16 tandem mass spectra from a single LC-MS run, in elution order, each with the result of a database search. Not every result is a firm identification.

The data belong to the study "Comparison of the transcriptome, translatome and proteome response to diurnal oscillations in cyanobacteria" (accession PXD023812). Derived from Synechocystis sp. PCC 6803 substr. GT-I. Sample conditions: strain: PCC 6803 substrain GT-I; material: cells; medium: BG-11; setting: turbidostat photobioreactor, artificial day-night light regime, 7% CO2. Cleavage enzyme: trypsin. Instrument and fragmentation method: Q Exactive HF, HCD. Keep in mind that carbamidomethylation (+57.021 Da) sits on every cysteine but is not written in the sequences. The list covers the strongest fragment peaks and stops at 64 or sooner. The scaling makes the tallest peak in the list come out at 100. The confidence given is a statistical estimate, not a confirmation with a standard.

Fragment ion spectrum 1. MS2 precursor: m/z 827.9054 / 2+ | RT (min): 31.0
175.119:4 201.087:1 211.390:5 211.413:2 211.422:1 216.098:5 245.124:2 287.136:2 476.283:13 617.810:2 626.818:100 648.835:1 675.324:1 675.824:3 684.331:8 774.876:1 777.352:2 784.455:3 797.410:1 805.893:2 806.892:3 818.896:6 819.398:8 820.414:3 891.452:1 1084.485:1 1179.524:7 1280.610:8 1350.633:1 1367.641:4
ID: STVN[+0.9840]FRQETDTISR
Assignment confidence: good, 90%
Other candidates: n/a
Protein's organism: Synechocystis sp. | Residues the ladder does not order: S1-V3, F5-D10, T11-S13
Explained peaks: y1 = 175.12, y2-NH3 = 245.12, y4 = 476.28, y10-H2O 2+ = 617.81, y10 2+ = 626.82, y6-NH3 = 675.32, y11-NH3 2+ = 675.82, y11 2+ = 684.33, precursor-H2O 2+ = 818.90, precursor-NH3 2+ = 819.40, b10 = 1179.52, y11-NH3 = 1350.63

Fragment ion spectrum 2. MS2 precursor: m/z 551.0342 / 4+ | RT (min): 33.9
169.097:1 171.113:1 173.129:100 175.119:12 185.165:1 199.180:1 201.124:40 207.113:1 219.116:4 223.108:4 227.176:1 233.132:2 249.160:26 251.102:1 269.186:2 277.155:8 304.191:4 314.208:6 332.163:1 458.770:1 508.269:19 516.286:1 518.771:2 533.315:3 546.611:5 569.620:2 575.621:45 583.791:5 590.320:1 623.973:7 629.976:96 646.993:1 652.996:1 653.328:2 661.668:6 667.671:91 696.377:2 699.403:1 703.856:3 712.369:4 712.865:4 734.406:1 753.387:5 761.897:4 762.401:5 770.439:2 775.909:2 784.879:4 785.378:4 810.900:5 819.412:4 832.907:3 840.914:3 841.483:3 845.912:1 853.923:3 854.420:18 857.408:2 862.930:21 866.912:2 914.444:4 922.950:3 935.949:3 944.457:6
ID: no confident match

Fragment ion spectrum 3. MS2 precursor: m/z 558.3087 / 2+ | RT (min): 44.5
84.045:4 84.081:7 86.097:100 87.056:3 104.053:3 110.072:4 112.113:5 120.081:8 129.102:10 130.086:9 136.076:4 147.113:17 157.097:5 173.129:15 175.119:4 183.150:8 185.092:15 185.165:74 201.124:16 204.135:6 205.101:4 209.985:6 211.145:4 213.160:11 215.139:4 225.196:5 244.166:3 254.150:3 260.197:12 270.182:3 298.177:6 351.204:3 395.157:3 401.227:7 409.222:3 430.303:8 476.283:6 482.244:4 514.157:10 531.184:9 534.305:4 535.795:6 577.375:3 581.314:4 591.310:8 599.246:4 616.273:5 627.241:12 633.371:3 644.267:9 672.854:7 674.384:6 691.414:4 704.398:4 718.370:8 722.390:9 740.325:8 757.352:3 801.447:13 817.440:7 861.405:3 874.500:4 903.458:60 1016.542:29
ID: VIN[-17.0265]DNFGIIK
Assignment confidence: fair, 65%
Other candidates: VINDN[-17.0265]FGIIK (speculative, 10%)
The doubt is over which residue is modified.
Explained peaks (top candidate): imm(K-NH3) = 84.08, imm(L/I) = 86.10, imm(N) = 87.06, imm(F) = 120.08, y1-H2O = 129.10, y1-NH3 = 130.09, y1 = 147.11, a2 = 185.17, b2 = 213.16, y2 = 260.20, y4 = 430.30, y5 = 577.38, y6-NH3 = 674.38, y6 = 691.41, y8 = 903.46, y9 = 1016.54

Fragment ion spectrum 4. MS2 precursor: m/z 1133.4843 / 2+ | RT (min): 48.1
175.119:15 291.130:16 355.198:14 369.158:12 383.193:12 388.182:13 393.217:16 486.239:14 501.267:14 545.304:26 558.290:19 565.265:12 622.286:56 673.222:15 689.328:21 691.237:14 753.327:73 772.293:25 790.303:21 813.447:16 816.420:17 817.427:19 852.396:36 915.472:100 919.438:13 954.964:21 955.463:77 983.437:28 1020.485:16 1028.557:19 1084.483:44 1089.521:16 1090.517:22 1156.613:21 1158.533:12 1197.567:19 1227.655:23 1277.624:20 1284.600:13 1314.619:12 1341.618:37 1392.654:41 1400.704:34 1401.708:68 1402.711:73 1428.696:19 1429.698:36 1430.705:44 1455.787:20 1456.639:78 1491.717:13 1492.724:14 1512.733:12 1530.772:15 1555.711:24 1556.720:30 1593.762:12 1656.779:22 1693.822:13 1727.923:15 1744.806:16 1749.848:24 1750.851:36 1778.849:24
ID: GTDCSSTVDGSLTMVMGGDM[+15.9949]VK isolated at M+2
Assignment confidence: firm, 99%
Other candidates: n/a
Protein's organism: Synechocystis sp. | Residues the ladder does not order: G1-T7, G18-D19, M20-K22
Explained peaks: y3 = 393.22, y5-CH4SO = 501.27, y6-CH4SO = 558.29, y5 = 565.27, y6 = 622.29, y7-CH4SO = 689.33, b7-H2O = 691.24, y7 = 753.33, b8-H2O = 790.30, y8 = 852.40, y9-CH4SO = 919.44, y9 = 983.44, y10-CH4SO = 1020.49, y10 = 1084.48, y11 = 1197.57, y13-CH4SO = 1277.62, y12 = 1284.60, y13 = 1341.62, y14-CH4SO = 1392.65, y14 = 1456.64, y15-CH4SO = 1491.72, y15-CH4SO iso1 = 1492.72, y15 = 1555.71, y15 iso1 = 1556.72

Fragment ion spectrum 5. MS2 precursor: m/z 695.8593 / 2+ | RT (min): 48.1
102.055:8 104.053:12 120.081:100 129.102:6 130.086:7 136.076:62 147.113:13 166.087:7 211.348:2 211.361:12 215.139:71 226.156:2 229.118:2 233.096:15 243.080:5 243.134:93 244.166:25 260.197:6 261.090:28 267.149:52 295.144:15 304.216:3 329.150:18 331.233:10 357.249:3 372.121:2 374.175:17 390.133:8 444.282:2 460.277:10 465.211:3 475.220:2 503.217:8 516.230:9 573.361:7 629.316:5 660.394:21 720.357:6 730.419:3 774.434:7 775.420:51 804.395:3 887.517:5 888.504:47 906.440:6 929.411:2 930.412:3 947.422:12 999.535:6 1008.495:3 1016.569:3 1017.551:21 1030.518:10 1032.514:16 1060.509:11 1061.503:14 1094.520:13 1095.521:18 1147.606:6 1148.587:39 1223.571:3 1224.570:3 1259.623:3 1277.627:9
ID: IEMELN[+0.9840]SIEAIK
Assignment confidence: firm, 99%
Other candidates: n/a
Protein's organism: Synechocystis sp. | Residues the ladder does not order: none
Explained peaks: imm(E) = 102.06, imm(M) = 104.05, y1-H2O = 129.10, y1-NH3 = 130.09, y1 = 147.11, a2 = 215.14, int(LN[+0.9840]) = 229.12, int(EM-CO) = 233.10, int(EM-H2O) = 243.08, b2 = 243.13, y2 = 260.20, int(EM) = 261.09, y3 = 331.23, int(EME-H2O) = 372.12, b3 = 374.18, int(EME) = 390.13, y4 = 460.28, a4 = 475.22, b4 = 503.22, y5 = 573.36, y6 = 660.39, y7 = 775.42, y8 = 888.50, y9-H2O = 999.54, y9 = 1017.55, y10 = 1148.59, y11-H2O = 1259.62, y11 = 1277.63

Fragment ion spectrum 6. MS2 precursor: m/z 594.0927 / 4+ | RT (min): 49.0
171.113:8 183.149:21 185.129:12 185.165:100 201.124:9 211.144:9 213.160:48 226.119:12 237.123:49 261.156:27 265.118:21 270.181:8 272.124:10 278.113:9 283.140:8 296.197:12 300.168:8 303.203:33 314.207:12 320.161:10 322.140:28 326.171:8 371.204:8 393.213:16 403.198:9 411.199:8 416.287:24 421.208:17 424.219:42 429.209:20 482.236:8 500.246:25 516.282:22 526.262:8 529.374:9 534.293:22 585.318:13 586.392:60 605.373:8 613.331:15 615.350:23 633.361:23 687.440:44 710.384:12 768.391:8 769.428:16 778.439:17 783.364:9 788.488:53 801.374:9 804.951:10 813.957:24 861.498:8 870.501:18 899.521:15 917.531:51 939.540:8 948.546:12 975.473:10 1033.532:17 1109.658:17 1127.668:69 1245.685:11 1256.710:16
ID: LVTYGVLAGNKEPIETTGLIGVK isolated at M+1
Assignment confidence: firm, 99%
Other candidates: n/a
Protein's organism: Synechocystis sp. | Residues the ladder does not order: L1-V2, G9-K11, P13-I14, G21-K23
Explained peaks: int(GL) = 171.11, int(PI-CO) = 183.15, int(LA) = 185.13, a2 = 185.17, int(VT) = 201.12, int(PI) = 211.14, b2 = 213.16, int(TY-CO) = 237.12, int(TY) = 265.12, int(GVL) = 270.18, b3-H2O = 296.20, int(GNK) = 300.17, y3 = 303.20, b3 = 314.21, int(YGV) = 320.16, int(TYG) = 322.14, int(AGNK) = 371.20, y4 = 416.29, int(VTYG) = 421.21, int(GNKE) = 429.21, b5-H2O = 516.28, y5 = 529.37, b5 = 534.29, y6 = 586.39, b6-H2O = 615.35, b6 = 633.36, y7 = 687.44, y15-H2O 2+ = 769.43, y15 2+ = 778.44, y8 = 788.49, y16-H2O 2+ = 804.95, y16 2+ = 813.96, y17-H2O 2+ = 861.50, y17 2+ = 870.50, y9-H2O = 899.52, y9 = 917.53, y19-H2O 2+ = 939.54, y19 2+ = 948.55, y11-H2O = 1109.66, y11 = 1127.67, b12 = 1245.69, y12 = 1256.71

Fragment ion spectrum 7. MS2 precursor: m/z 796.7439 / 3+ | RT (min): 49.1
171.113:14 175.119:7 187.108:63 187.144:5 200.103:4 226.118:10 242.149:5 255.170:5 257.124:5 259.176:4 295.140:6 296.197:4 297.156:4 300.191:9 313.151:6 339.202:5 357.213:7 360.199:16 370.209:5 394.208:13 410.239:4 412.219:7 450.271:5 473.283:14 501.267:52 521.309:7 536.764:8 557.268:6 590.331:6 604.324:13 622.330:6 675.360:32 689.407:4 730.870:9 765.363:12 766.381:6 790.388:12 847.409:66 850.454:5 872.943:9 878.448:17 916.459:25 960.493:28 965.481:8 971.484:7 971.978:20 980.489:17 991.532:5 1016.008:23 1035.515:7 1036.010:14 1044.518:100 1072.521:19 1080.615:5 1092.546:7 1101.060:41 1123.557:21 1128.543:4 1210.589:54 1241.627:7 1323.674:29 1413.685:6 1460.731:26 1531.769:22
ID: SVIGAQSNVAHLSYLGDAMLGQR isolated at M+1
Assignment confidence: firm, 99%
Other candidates: n/a
Protein's organism: Synechocystis sp. | Residues the ladder does not order: S1-V2, N8-V9, G21-Q22
Explained peaks: int(IG) = 171.11, y1 = 175.12, b2 = 187.11, int(AQ) = 200.10, int(IGA) = 242.15, int(GAQ) = 257.12, b3 = 300.19, b4-H2O = 339.20, b4 = 357.21, y3 = 360.20, int(IGAQ) = 370.21, b5-H2O = 410.24, y4 = 473.28, y5 = 604.32, y6 = 675.36, y13 2+ = 730.87, y14 2+ = 766.38, y7 = 790.39, y8 = 847.41, y16 2+ = 872.94, y17 2+ = 916.46, y9 = 960.49, y18-H2O 2+ = 971.48, y18-NH3 2+ = 971.98, y18 2+ = 980.49, y19 2+ = 1016.01, y20-H2O 2+ = 1035.52, y20-NH3 2+ = 1036.01, y20 2+ = 1044.52, y21-NH3 2+ = 1092.55, y21 2+ = 1101.06, y10 = 1123.56, y11 = 1210.59, y12 = 1323.67, y13 = 1460.73, y14 = 1531.77

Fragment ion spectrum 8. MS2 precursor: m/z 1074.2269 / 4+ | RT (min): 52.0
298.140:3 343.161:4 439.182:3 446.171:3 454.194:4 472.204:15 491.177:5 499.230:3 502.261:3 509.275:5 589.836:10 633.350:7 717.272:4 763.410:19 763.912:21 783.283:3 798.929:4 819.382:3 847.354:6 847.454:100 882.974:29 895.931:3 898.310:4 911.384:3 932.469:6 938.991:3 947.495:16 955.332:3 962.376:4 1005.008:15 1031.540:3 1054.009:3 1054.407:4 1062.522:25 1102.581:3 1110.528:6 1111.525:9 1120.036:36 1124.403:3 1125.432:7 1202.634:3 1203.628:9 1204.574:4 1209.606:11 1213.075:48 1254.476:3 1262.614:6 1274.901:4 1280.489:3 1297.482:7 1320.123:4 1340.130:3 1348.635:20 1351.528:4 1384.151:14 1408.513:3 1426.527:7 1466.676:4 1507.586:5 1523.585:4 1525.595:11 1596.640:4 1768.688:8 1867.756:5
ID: SSAPEPDYDYEDGVAGDVWDDDEAPAPYSPPRVNIPETR isolated at M+2
Assignment confidence: firm, 99%
Other candidates: n/a
Protein's organism: Synechocystis sp. | Residues the ladder does not order: S1-P4, P6-Y8, D12-G13, P27-Y28, P30-I35, P36-R39
Explained peaks: int(APE) = 298.14, b4 = 343.16, int(PEPD) = 439.18, b5-H2O = 454.19, b5 = 472.20, int(PDYD) = 491.18, y4 = 502.26, y13 3+ = 509.28, y10 2+ = 589.84, y11 2+ = 633.35, int(PEPDYD) = 717.27, y13 2+ = 763.41, y13 2+ iso1 = 763.91, int(PDYDYE) = 783.28, y14 2+ = 798.93, b8 = 847.35, y15 2+ = 847.45, y16 2+ = 882.97, y17 2+ = 947.50, b9 = 962.38, y18 2+ = 1005.01, y19-NH3 2+ = 1054.01, y19 2+ = 1062.52, y20-NH3 2+ = 1111.53, y20 2+ = 1120.04, b10 = 1125.43, y21 2+ = 1213.08, b11 = 1254.48, y22 2+ = 1262.61, y23 2+ = 1320.12, y24-NH3 2+ = 1340.13, y24 2+ = 1348.64, y25 2+ = 1384.15, b13-H2O = 1408.51, b13 = 1426.53, b14-H2O = 1507.59, b14 = 1525.60, b15 = 1596.64, b17 = 1768.69, b18 = 1867.76

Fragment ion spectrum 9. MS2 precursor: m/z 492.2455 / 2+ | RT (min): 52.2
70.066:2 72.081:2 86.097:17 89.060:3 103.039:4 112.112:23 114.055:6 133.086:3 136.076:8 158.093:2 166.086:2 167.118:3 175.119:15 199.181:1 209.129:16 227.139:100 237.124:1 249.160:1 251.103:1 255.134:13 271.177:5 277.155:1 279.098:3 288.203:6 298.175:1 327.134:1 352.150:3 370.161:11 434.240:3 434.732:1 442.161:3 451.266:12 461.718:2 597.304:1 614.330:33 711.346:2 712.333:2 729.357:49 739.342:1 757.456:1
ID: [+26.0157]-DLDYYLR
Assignment confidence: tentative, 60%
Other candidates: n/a
Explained peaks: imm(L/I) = 86.10, a1 = 114.06, imm(Y) = 136.08, y1-NH3 = 158.09, y1 = 175.12, a2 = 227.14, b2-H2O = 237.12, int(YL-CO) = 249.16, int(DY-CO) = 251.10, b2 = 255.13, y2-NH3 = 271.18, int(YL) = 277.16, int(DY) = 279.10, y2 = 288.20, int(YY) = 327.13, b3-H2O = 352.15, b3 = 370.16, y3-NH3 = 434.24, int(DYY) = 442.16, y3 = 451.27, y4-NH3 = 597.30, y4 = 614.33, y5-H2O = 711.35, y5-NH3 = 712.33, y5 = 729.36

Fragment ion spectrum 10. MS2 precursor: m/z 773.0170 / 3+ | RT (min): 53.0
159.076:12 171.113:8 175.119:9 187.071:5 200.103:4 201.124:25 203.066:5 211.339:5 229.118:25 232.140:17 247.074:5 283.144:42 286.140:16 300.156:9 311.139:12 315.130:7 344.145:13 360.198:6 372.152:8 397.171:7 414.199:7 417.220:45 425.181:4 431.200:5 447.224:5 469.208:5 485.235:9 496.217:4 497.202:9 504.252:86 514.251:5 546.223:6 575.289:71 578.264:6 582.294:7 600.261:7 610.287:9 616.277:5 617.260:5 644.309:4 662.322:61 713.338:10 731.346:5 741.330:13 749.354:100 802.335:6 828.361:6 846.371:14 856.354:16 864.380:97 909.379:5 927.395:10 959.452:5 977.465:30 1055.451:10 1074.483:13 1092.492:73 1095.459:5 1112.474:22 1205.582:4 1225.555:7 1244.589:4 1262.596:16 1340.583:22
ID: FYN[+0.9840]ALMDAQGIDLDSSASGQGR
Assignment confidence: fair, 65%
Other candidates: n/a
Explained peaks: int(SA) = 159.08, int(GI) = 171.11, y1 = 175.12, int(N[+0.9840]A) = 187.07, int(AQ) = 200.10, int(ID-CO) = 201.12, int(DS) = 203.07, int(ID) = 229.12, y2 = 232.14, int(MD) = 247.07, a2 = 283.14, int(GID) = 286.14, int(N[+0.9840]AL) = 300.16, b2 = 311.14, int(DAQ) = 315.13, int(DLD) = 344.15, y3 = 360.20, int(DAQG) = 372.15, int(QGID) = 414.20, y4 = 417.22, a4 = 469.21, b4 = 497.20, y5 = 504.25, y6 = 575.29, a5 = 582.29, b5 = 610.29, y7-H2O = 644.31, y7 = 662.32, y15 2+ = 731.35, b6 = 741.33, y8 = 749.35, a7 = 828.36, y9-H2O = 846.37, b7 = 856.35, y9 = 864.38, b8-H2O = 909.38, b8 = 927.40, y10-H2O = 959.45, y10 = 977.47, b9 = 1055.45, y11-H2O = 1074.48, y11 = 1092.49, b10 = 1112.47, y12 = 1205.58, b11 = 1225.56, y13-H2O = 1244.59, y13 = 1262.60, b12 = 1340.58

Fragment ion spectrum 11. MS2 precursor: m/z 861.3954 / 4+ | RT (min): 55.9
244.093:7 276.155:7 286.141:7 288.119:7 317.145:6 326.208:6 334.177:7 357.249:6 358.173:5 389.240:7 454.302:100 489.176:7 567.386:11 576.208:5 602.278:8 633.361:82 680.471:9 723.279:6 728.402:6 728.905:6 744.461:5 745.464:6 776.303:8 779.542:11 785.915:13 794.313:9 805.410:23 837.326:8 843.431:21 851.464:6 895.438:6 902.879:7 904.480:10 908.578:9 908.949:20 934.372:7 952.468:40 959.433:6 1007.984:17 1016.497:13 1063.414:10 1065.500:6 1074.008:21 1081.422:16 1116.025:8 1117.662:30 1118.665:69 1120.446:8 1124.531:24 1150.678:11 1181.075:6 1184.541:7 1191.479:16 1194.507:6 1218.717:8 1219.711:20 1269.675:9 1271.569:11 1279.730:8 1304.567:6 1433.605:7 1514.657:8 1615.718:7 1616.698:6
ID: DGMGGASFASAELTDQSMDDRPAVQVGDPFLEK isolated at M+1
Assignment confidence: firm, 99%
Other candidates: n/a
Protein's organism: Synechocystis sp. | Residues the ladder does not order: D1-A6, S10-E12, R21-Q25, G27-D28, P29-F30, E32-K33
Explained peaks: int(DQ) = 244.09, y2 = 276.16, int(SAE) = 288.12, y3 = 389.24, b6 = 489.18, b7 = 576.21, y5 = 633.36, b8 = 723.28, y13 2+ = 728.40, y13 2+ iso1 = 728.91, b9-H2O = 776.30, y14 2+ = 785.92, b9 = 794.31, y7 = 805.41, y15 2+ = 843.43, y8 = 904.48, y16 2+ = 908.95, b11-H2O = 934.37, y17 2+ = 952.47, y18-NH3 2+ = 1007.98, y18 2+ = 1016.50, b12-H2O = 1063.41, y19-NH3 2+ = 1065.50, y19 2+ = 1074.01, b12 = 1081.42, y20-NH3 2+ = 1116.03, y20 2+ = 1124.53, y21 2+ = 1181.08, b13 = 1194.51

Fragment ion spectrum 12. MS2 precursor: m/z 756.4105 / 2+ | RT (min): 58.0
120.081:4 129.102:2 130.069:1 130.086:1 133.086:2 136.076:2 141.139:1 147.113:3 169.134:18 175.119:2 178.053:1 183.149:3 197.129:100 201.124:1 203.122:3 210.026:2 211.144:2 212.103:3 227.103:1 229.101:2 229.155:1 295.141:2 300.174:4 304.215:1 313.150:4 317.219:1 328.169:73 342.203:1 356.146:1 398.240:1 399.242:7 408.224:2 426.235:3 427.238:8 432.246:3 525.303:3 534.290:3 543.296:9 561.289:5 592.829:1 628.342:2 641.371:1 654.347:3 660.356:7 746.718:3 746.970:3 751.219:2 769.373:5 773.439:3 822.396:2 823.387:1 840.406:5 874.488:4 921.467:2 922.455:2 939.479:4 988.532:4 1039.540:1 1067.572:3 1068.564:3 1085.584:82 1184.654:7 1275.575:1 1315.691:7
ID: [+26.0157]-VAMVPNTIVEDAVK
Assignment confidence: good, 85%
Other candidates: n/a
Protein's organism: Synechocystis sp. | Residues the ladder does not order: V1-A2, A12-V13
Explained peaks: y1-H2O = 129.10, y1-NH3 = 130.09, y1 = 147.11, a2 = 169.13, b2 = 197.13, int(PN) = 212.10, y2-NH3 = 229.16, int(PNT-H2O) = 295.14, a3 = 300.17, int(PNT) = 313.15, y3 = 317.22, b3 = 328.17, int(IVE) = 342.20, a4 = 399.24, int(PNTI) = 426.24, b4 = 427.24, y4 = 432.25, int(PNTIV) = 525.30, y10-H2O 2+ = 534.29, y10 2+ = 543.30, y5 = 561.29, y11 2+ = 592.83, int(PNTIVE) = 654.35, y6 = 660.36, y7 = 773.44, y8 = 874.49, y9 = 988.53, y10-H2O = 1067.57, y10-NH3 = 1068.56, y10 = 1085.58, y11 = 1184.65, y12 = 1315.69

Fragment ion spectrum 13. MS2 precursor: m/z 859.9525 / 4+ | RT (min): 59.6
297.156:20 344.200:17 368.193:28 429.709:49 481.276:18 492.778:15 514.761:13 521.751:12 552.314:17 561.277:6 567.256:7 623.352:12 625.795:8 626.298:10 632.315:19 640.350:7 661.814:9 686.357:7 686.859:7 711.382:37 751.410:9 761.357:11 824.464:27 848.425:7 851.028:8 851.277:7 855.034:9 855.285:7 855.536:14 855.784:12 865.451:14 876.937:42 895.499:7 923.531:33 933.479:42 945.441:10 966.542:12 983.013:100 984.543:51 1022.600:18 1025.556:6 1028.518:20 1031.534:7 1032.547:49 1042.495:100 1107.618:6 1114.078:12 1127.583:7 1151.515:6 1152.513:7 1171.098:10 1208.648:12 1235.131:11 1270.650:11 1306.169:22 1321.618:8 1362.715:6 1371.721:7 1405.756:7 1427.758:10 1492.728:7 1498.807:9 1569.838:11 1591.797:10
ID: VMIPAQAIAAGANYVVIGRPITADPSPEAAWER isolated at M+2
Assignment confidence: firm, 99%
Other candidates: n/a
Protein's organism: Synechocystis sp. | Residues the ladder does not order: V1-I3, P4-Q6, G11-A12, R19-D24, A30-R33
Explained peaks: int(PAQ) = 297.16, b3 = 344.20, int(PAQA) = 368.19, y7 2+ = 429.71, int(PAQAI) = 481.28, y9 2+ = 521.75, int(PAQAIA) = 552.31, y4 = 561.28, y5 = 632.32, b6 = 640.35, b7 = 711.38, y6 = 761.36, b8 = 824.46, y15 2+ = 848.43, y16 2+ = 876.94, b9 = 895.50, y17 2+ = 933.48, y8 = 945.44, b10 = 966.54, y18 2+ = 983.01, y19 2+ = 1032.55, y9 = 1042.50, y20 2+ = 1114.08, y21 2+ = 1171.10, b13 = 1208.65, y23 2+ = 1235.13, y24 2+ = 1270.65, y25 2+ = 1306.17, y26 2+ = 1362.72, b16 = 1569.84

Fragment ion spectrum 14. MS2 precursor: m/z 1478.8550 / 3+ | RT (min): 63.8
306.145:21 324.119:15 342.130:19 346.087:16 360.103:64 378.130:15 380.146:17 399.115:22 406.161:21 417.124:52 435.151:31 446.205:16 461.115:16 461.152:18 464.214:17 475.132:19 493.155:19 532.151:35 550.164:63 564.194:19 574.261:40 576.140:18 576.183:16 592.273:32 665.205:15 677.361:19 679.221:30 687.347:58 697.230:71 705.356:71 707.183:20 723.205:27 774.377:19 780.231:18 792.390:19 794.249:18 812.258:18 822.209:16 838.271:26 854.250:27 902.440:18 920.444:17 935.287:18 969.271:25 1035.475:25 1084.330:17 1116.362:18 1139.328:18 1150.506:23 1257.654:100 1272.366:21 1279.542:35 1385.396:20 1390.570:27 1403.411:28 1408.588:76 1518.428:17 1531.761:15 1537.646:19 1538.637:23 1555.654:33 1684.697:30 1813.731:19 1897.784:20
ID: AYAGTQLSQDDEEFEETYDTDEDDFDMDDDDDFGDDED isolated at M+2
Assignment confidence: firm, 99%
Other candidates: n/a
Protein's organism: Synechocystis sp. | Residues the ladder does not order: A1-A3, G4-T5, T17-F25, G34-D38
Explained peaks: b3 = 306.15, int(DDD) = 346.09, y3-H2O = 360.10, int(DDF) = 378.13, int(TYD) = 380.15, int(EEF) = 406.16, int(GDDE) = 417.12, int(DDFG) = 435.15, b5-H2O = 446.21, int(DDDD) = 461.12, int(DTDE) = 461.15, b5 = 464.21, y4-H2O = 475.13, int(DDFD) = 493.16, y5-H2O = 532.15, y5 = 550.16, b6-H2O = 574.26, b6 = 592.27, a7 = 677.36, y6-H2O = 679.22, b7-H2O = 687.35, y6 = 697.23, b7 = 705.36, b8-H2O = 774.38, b8 = 792.39, y7-H2O = 794.25, y7 = 812.26, b9-H2O = 902.44, b9 = 920.44, b10 = 1035.48, y10-H2O = 1139.33, b11 = 1150.51, y11 = 1272.37, b12 = 1279.54, y12-H2O = 1385.40, b13-H2O = 1390.57, y12 = 1403.41, b13 = 1408.59, y13 = 1518.43, b14-H2O = 1537.65, b14-NH3 = 1538.64, b14 = 1555.65, b15 = 1684.70, b16 = 1813.73

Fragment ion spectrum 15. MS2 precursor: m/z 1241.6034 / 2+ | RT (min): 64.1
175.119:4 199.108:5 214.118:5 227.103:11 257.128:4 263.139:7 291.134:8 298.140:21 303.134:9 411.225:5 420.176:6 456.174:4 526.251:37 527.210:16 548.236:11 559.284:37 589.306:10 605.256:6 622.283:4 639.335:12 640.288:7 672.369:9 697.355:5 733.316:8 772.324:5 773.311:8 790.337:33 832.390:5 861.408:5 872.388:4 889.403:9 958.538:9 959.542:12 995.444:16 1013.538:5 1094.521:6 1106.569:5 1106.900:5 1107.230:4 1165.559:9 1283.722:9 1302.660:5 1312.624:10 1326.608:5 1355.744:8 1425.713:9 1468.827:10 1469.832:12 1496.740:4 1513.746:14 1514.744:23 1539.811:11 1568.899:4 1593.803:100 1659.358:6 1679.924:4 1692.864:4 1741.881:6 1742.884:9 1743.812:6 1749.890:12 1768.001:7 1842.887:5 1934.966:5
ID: [+26.0157]-TYEQGQGVPALFAVYQDASGQAR
Assignment confidence: fair, 75%
Other candidates: n/a
Explained peaks: y1 = 175.12, a2 = 263.14, b2 = 291.13, b3 = 420.18, b4 = 548.24, y6 = 589.31, b5 = 605.26, b6 = 733.32, b7-H2O = 772.32, b7-NH3 = 773.31, b7 = 790.34, y8 = 832.39, a8 = 861.41, b8 = 889.40, y9 = 995.44, y10 = 1094.52, y11 = 1165.56, y12 = 1312.62, y13 = 1425.71, y14 = 1496.74, y15 = 1593.80, y16 = 1692.86, y17 = 1749.89, y19 = 1934.97

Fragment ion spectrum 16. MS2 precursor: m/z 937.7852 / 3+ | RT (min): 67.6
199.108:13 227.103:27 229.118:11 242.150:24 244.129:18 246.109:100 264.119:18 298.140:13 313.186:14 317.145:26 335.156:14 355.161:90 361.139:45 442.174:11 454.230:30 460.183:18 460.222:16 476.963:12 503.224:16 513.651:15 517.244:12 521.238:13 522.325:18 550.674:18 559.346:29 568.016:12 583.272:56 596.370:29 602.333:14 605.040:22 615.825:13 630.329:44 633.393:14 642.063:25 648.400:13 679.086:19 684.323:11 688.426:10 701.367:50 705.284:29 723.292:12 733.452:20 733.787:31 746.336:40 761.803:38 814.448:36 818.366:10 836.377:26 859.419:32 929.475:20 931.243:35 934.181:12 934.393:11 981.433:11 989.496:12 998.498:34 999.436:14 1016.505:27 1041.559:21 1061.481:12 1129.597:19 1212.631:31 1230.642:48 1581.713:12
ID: LQAM[+15.9949]GIAIDSLTPEQVEYIN[+0.9840]SWASGT
Assignment confidence: firm, 98%
Other candidates: n/a
Protein's organism: Synechocystis sp. | Residues the ladder does not order: L1-Q2, P13-E17, N20-S21, S24-T26
Explained peaks: int(TP) = 199.11, int(PE) = 227.10, int(ID) = 229.12, b2 = 242.15, y3-H2O = 246.11, y3 = 264.12, b3 = 313.19, y4-H2O = 317.15, y4 = 335.16, int(PEQ) = 355.16, int(PEQV) = 454.23, int(N[+0.9840]SWA) = 460.18, b4 = 460.22, y5-H2O = 503.22, b5 = 517.24, y5 = 521.24, int(PEQVE) = 583.27, a6 = 602.33, b6 = 630.33, b7 = 701.37, y7-H2O = 705.28, y7 = 723.29, int(PEQVEY) = 746.34, b8 = 814.45, y8-H2O = 818.37, y8 = 836.38, b9 = 929.48, y9-H2O = 981.43, b10-H2O = 998.50, y9 = 999.44, b10 = 1016.51, b11 = 1129.60, b12-H2O = 1212.63, b12 = 1230.64, y14 = 1581.71